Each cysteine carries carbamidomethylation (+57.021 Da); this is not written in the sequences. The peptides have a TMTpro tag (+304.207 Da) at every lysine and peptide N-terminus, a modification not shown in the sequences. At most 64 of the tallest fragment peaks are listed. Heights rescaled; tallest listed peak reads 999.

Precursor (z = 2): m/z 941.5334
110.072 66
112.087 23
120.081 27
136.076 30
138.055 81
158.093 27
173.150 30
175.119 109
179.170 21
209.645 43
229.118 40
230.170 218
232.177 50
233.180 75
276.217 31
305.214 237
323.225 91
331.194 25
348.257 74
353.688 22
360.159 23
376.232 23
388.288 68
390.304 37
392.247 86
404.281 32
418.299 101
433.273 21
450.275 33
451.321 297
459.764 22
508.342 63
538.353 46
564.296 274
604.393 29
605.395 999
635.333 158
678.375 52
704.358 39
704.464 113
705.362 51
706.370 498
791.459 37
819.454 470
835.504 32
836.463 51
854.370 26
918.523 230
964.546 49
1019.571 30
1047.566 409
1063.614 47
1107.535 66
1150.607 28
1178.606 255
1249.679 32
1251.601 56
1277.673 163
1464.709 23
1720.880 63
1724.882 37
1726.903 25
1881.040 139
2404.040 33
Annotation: 451.32 -> y1; 508.34 -> y2; 605.40 -> y3; 704.46 -> y4; 835.50 -> y5; 964.55 -> y6; 1063.61 -> y7; 392.25 -> b1; 564.30 -> b3; 635.33 -> b4; 706.37 -> b5; 819.45 -> b6; 918.52 -> b7; 1047.57 -> b8; 1178.61 -> b9; 1277.67 -> b10; 678.38 -> a5; 791.46 -> a6; 1019.57 -> a8; 1150.61 -> a9; 1249.68 -> a10; 229.12 -> internal VE; 360.16 -> internal VEM; 305.21 -> whole tag
Best candidate: SGDAAIVEMVPGK
How sure: near certain, 99%
Close rivals: none
PTMs: only the fixed ones
Chemical formula: C70[13C]14H142N16[15N]4O25S
Precursor mass error: -0.2 ppm
Matched intensity: 69%
Species: Homo sapiens
Stretches of unproven order: G2-D3

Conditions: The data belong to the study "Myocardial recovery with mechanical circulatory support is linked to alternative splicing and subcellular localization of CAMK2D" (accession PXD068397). Sample source (organism): Homo sapiens. Peptides were produced with trypsin as the protease. Spectrometer: Q Exactive HF-X. Fragments with a clear isotope pattern were recalculated as singly charged ions.